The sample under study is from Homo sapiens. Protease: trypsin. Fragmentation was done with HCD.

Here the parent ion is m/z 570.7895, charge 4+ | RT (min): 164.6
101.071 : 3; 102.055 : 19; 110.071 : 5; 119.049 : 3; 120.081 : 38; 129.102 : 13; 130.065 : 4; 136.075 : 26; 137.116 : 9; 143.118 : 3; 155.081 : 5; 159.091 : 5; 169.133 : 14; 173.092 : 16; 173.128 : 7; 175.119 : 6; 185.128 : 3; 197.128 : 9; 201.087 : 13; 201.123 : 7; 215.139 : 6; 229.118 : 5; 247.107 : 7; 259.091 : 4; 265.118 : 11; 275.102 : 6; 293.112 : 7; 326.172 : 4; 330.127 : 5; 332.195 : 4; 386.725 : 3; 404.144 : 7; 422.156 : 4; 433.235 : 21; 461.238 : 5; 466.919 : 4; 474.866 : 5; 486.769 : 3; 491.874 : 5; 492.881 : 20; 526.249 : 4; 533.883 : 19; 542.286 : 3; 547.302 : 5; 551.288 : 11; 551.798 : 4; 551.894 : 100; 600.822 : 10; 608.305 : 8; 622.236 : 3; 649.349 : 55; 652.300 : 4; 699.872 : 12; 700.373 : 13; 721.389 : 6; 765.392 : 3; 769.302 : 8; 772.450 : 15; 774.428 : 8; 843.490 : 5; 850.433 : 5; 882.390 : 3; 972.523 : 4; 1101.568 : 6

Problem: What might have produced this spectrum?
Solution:
  AEEYEFLTPVEEAPKGMLAR: 0.99

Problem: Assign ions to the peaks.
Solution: 175.12 (y1), 547.30 (y5), 772.45 (y7), 386.73 (y7^2+), 843.49 (y8), 972.52 (y9), 486.77 (y9^2+), 1101.57 (y10), 551.29 (y10^2+), 600.82 (y11^2+), 649.35 (y12^2+), 433.24 (y12^3+), 699.87 (y13^2+), 466.92 (y13^3+), 201.09 (b2), 330.13 (b3), 622.24 (b5), 769.30 (b6), 882.39 (b7), 542.29 (y10-18^2+), 173.09 (a2), 169.13 (int(PV-28)), 185.13 (int(LA)), 197.13 (int(PV)), 201.12 (int(VE-28)), 215.14 (int(LT)), 229.12 (int(VE)), 259.09 (int(EE)), 265.12 (int(EY-28)), 275.10 (int(EY-18)), 293.11 (int(EY)), 326.17 (int(PVE)), 404.14 (int(EEY-18)), 422.16 (int(EEY)), 526.25 (int(PVEEA)), 102.06 (E immonium), 120.08 (F immonium), 136.08 (Y immonium), 700.37 (y13^2+ isotope)

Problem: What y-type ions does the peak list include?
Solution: y1, y5, y7, y8, y9, y10, y11, y12 and y13.

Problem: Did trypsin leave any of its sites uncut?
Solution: Missed sites: 1, after K15.

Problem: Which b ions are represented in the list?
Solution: b2, b3, b5, b6 and b7.